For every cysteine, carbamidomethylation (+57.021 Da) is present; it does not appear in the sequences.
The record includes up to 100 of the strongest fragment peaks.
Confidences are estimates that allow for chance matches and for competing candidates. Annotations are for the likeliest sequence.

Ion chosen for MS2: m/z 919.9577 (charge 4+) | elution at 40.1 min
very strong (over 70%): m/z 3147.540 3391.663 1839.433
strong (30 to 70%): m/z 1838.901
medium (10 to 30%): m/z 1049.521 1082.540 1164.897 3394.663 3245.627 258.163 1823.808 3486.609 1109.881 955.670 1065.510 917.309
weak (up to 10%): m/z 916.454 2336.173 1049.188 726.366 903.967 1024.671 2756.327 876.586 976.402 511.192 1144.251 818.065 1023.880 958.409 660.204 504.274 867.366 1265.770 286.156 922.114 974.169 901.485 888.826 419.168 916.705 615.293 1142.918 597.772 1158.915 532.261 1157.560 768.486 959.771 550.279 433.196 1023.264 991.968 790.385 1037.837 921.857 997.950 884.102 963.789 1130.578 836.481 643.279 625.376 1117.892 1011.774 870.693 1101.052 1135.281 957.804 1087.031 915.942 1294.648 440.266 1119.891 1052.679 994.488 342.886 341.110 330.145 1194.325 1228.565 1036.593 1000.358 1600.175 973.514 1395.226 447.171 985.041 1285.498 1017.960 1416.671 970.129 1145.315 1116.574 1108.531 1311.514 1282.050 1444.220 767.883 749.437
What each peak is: {"y17++": 1049.521, "y26+++": 1049.188, "y28 +M[Oxidation]V": 3391.663, "b2 +WV": 286.156, "b3 +M[Oxidation]": 433.196, "b4 +V": 532.261, "b10": 1228.565, "b13++ +HLT": 790.385, "a2": 258.163, "precursor++": 1838.901}
ID: WVM[Oxidation]VPMMSLHHLTIPYFRDEELSCTVVELK (tentative)
Measured neutral mass: 3675.802 Da

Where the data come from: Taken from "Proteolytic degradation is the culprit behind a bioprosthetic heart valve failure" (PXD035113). The sample is from Homo sapiens. The proteins were cleaved with trypsin. Spectra from maXis.